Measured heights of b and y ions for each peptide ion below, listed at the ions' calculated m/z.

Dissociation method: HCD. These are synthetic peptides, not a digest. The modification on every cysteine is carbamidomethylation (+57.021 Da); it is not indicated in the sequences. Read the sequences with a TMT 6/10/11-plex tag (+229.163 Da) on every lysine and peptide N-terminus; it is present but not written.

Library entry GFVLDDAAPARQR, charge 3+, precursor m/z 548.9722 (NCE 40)
175.119 999 y1
287.192 70 b1
303.178 110 y2
314.188 370 y5²⁺
349.706 729 y6²⁺
385.225 729 y7²⁺
434.260 340 b2
442.738 290 y8²⁺
500.252 30 y9²⁺
530.316 70 y4
533.328 659 b3
627.369 220 y5
646.413 130 b4
671.869 60 b11²⁺
698.406 60 y6
761.440 160 b5
769.443 70 y7
876.466 340 b6
947.504 160 b7

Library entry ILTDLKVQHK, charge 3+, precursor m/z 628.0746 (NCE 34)
343.254 723 b1
376.276 999 y1
456.338 276 b2
513.335 517 y2
557.386 103 b3
571.881 276 b6²⁺
605.905 620 y6²⁺
621.415 138 b7²⁺
641.393 241 y3
663.419 103 y7²⁺
672.413 723 b4
685.445 276 b8²⁺
713.943 103 y8²⁺
740.462 276 y4
753.974 103 b9²⁺
770.485 344 y9²⁺
785.497 138 b5

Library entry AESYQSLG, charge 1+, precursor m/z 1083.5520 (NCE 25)
301.207 180 b1
430.250 450 b2
517.282 440 b3
680.345 599 b4
808.404 979 b5
895.436 789 b6
1008.520 999 b7

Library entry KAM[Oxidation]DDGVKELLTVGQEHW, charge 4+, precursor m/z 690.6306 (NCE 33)
205.097 222 y1
342.156 888 y2
460.767 222 b4²⁺
518.281 333 b5²⁺
559.986 222 b9³⁺
597.681 222 b10³⁺
635.376 555 b11³⁺
656.279 222 y5
669.058 666 b12³⁺
702.081 444 b13³⁺
721.088 333 b14³⁺
763.775 555 b15³⁺
806.789 999 b16³⁺
862.980 111 y13²⁺

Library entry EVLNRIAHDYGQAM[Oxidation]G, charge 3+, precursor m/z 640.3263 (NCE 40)
223.075 160 y2
294.112 40 y3
359.213 120 b1
421.258 100 b5²⁺
458.281 100 b2
477.800 50 b6²⁺
513.319 210 b7²⁺
571.365 50 b3
581.848 220 b8²⁺
639.362 999 b9²⁺
685.408 40 b4
720.893 80 b10²⁺
749.404 400 b11²⁺
813.433 230 b12²⁺
848.952 120 b13²⁺

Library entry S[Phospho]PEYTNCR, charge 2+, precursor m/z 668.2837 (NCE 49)
175.119 999 y1
335.150 709 y2
397.169 390 b1
449.193 250 y3
550.240 230 y4
623.264 170 b3
713.304 490 y5
842.346 190 y6
939.399 300 y7